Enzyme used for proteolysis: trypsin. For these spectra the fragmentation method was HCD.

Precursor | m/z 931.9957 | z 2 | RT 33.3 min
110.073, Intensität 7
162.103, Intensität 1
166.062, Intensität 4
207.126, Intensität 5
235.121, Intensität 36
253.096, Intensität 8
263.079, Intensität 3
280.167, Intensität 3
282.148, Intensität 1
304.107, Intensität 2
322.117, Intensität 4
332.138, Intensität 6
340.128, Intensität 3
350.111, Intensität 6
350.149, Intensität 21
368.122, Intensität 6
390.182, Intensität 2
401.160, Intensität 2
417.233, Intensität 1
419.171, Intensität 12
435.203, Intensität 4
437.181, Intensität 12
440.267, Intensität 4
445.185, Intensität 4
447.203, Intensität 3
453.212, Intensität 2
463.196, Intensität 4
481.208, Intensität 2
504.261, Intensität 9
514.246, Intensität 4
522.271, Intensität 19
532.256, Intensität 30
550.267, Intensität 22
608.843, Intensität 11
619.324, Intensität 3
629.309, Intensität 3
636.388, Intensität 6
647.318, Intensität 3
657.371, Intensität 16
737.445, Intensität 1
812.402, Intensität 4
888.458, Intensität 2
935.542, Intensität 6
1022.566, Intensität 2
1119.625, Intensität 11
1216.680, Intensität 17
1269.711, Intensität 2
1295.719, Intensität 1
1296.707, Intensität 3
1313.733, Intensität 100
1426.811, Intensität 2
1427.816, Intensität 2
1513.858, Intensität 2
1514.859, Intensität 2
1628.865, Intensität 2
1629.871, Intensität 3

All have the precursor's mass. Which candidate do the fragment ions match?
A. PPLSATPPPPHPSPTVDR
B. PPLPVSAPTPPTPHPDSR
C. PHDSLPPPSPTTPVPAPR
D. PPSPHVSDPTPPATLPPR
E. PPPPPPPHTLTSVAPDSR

Choose C, PHDSLPPPSPTTPVPAPR. Count of matched b and y ions: 0 for A, 0 for B, 17 for C, 1 for D and 0 for E.

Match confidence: 99%
Assignments: 440.27: y4, 636.39: y6, 935.54: y9, 1022.57: y10, 1119.63: y11, 1216.68: y12, 608.84: y12^2, 1313.73: y13, 657.37: y13^2, 1426.81: y14, 1513.86: y15, 1628.87: y16, 235.12: b2, 350.15: b3, 437.18: b4, 550.27: b5, 647.32: b6, 1295.72: y13-H2O, 1296.71: y13-NH3, 332.14: b3-H2O, 419.17: b4-H2O, 532.26: b5-H2O, 629.31: b6-H2O, 504.26: b10-H2O^2, 207.13: a2, 522.27: a5, 619.32: a6, 253.10: internal-HD, 282.15: internal-PPS, 322.12: internal-HDS-H2O, 340.13: internal-HDS, 453.21: internal-HDSL, 110.07: Imm-H, 1427.82: y14 iso1, 1514.86: y15 iso1, 1629.87: y16 iso1